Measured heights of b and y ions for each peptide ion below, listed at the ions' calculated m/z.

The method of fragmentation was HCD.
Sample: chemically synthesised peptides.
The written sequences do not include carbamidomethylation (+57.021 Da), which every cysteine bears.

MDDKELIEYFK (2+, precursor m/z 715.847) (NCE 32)
147.113 98 y1
247.075 17 b2
294.181 100 y2
362.102 21 b3
457.245 67 y3
490.197 14 b4
535.300 13 y8(2+)
586.287 46 y4
592.814 31 y9(2+)
619.239 35 b5
650.327 14 y10(2+)
699.371 40 y5
732.323 26 b6
812.455 36 y6
845.407 18 b7
941.498 44 y7
974.450 29 b8
1137.513 12 b9
1184.620 14 y9
1284.582 12 b10
1299.647 20 y10

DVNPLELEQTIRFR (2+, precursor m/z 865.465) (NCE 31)
175.119 15 y1
215.103 9 b2
322.187 6 y2
329.146 7 b3
426.198 6 b4
478.288 2 y3
531.806 15 y8(2+)
539.282 3 b5
591.373 2 y4
596.328 1 y9(2+)
668.325 4 b6
692.420 2 y5
701.396 32 y11(2+)
758.418 17 y12(2+)
781.409 2 b7
807.952 100 y13(2+)
820.479 8 y6
910.452 1 b8
949.521 4 y7
1062.605 5 y8
1191.648 4 y9
1401.785 4 y11
1408.743 3 b12
1555.812 4 b13

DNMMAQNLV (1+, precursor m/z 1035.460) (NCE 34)
230.077 100 b2
231.170 4 y2
345.213 3 y3
361.118 99 b3
492.158 23 b4
563.195 19 b5
691.254 4 b6
805.297 7 b7
918.381 6 b8

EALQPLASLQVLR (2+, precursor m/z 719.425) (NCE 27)
175.119 4 y1
201.087 10 b2
288.203 1 y2
314.171 9 b3
387.271 3 y3
442.230 10 b4
498.814 16 y9(2+)
515.330 3 y4
562.843 1 y10(2+)
628.414 1 y5
715.446 11 y6
786.483 9 y7
899.567 5 y8
996.620 100 y9
1124.679 6 y10

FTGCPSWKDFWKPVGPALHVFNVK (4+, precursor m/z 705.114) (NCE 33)
147.113 24 y1
246.181 7 y2
249.123 43 b2
254.150 9 y4(2+)
372.214 23 y6(2+)
426.584 10 y12(3+)
428.756 6 y7(2+)
466.175 17 b4
507.293 23 y4
512.801 8 y9(2+)
541.311 35 y10(2+)
590.846 9 y11(2+)
606.361 21 y5
639.372 100 y12(2+)
703.419 14 y13(2+)
723.398 10 y18(3+)
743.420 26 y6
752.409 12 y19(3+)
784.760 72 y20(3+)
857.111 29 y22(3+)
890.793 21 y23(3+)
927.507 16 y16(2+)
1024.594 22 y9
1081.615 27 y10
1176.636 14 y20(2+)
1277.736 33 y12

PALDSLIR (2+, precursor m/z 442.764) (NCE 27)
169.097 61 b2
175.119 7 y1
282.181 11 b3
288.203 2 y2
358.719 1 y6(2+)
397.208 9 b4
401.287 3 y3
484.240 1 b5
488.319 29 y4
597.324 2 b6
603.346 46 y5
710.408 1 b7
716.430 100 y6
787.467 85 y7

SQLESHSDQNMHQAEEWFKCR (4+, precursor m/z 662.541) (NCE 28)
175.119 2 y1
216.098 59 b2
232.126 1 y3(2+)
305.660 4 y4(2+)
329.182 12 b3
335.150 5 y2
398.700 9 y5(2+)
458.225 4 b4
463.245 13 y3
464.216 5 y10(3+)
507.896 1 y11(3+)
563.261 7 y8(2+)
588.596 6 y13(3+)
610.313 14 y4
627.290 10 y9(2+)
655.949 12 y15(3+)
695.820 17 y10(2+)
697.791 2 b12(2+)
701.635 18 y16(3+)
730.646 35 y17(3+)
761.340 4 y11(2+)
761.821 2 b13(2+)
773.660 29 y18(3+)
796.392 6 y5
811.355 100 y19(3+)
818.361 4 y12(2+)
861.860 5 b15(2+)
882.391 4 y13(2+)
884.374 7 b8
925.435 3 y6
926.382 13 b16(2+)
939.904 4 y14(2+)
983.420 10 y15(2+)
1019.421 2 b17(2+)
1054.477 2 y7
1095.466 4 y17(2+)
1125.515 5 y8
1253.573 2 y9

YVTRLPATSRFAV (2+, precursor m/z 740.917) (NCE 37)
118.086 4 y1
189.123 10 y2
263.139 37 b2
336.192 3 y3
364.187 7 b3
401.235 1 b7(2+)
424.735 6 y8(2+)
451.758 2 b8(2+)
481.277 1 y9(2+)
492.293 8 y4
495.274 1 b9(2+)
520.288 33 b4
559.327 15 y10(2+)
573.325 41 b10(2+)
579.325 5 y5
609.851 7 y11(2+)
633.372 21 b5
646.859 6 b11(2+)
659.385 3 y12(2+)
680.373 6 y6
682.378 14 b12(2+)
730.425 2 b6
751.410 8 y7
801.462 12 b7
848.462 100 y8
902.509 9 b8
961.547 31 y9
989.541 7 b9
1218.695 1 y11

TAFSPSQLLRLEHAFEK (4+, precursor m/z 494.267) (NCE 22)
147.113 1 y1
173.092 36 b2
316.164 1 y5(2+)
320.160 4 b3
407.193 3 b4
490.940 1 y12(3+)
494.268 80 b13(3+)
517.947 2 b14(3+)
523.291 92 y13(3+)
552.302 42 y14(3+)
571.819 3 y9(2+)
601.325 100 y15(3+)
625.004 4 y16(3+)
628.362 4 y10(2+)
692.391 3 y11(2+)
735.907 4 y12(2+)
784.433 53 y13(2+)
827.949 9 y14(2+)